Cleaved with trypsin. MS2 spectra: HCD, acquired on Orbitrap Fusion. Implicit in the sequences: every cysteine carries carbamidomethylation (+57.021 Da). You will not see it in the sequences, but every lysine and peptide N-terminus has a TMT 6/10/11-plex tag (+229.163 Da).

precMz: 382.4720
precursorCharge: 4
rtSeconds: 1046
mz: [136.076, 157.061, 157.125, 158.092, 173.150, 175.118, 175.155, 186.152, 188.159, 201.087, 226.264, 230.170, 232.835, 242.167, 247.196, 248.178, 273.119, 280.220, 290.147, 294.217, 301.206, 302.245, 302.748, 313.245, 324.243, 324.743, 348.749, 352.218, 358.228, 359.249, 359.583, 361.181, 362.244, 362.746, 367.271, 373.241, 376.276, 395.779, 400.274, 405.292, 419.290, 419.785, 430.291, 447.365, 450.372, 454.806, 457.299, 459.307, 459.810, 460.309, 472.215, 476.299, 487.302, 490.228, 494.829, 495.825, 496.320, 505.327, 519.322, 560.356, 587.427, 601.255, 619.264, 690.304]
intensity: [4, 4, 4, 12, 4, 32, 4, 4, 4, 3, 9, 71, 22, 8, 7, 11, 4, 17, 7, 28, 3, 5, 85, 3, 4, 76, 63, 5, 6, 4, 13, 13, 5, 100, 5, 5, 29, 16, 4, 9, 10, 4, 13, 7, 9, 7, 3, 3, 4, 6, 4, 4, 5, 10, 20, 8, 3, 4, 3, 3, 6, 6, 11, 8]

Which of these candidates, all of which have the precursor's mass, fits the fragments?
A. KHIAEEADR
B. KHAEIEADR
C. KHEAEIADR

Answer: A (KHIAEEADR).

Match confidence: 99%
Assigned peaks:
158.092 y1-NH3
175.118 y1
230.170 cleaved tag
242.167 b2³⁺
273.119 y2-NH3
290.147 y2
294.217 b1²⁺
361.181 y3
362.746 b2²⁺
419.290 b3²⁺
454.806 b4²⁺
472.215 y4-H2O
490.228 y4
519.322 b5²⁺
587.427 b1
601.255 y5-H2O
619.264 y5
690.304 y6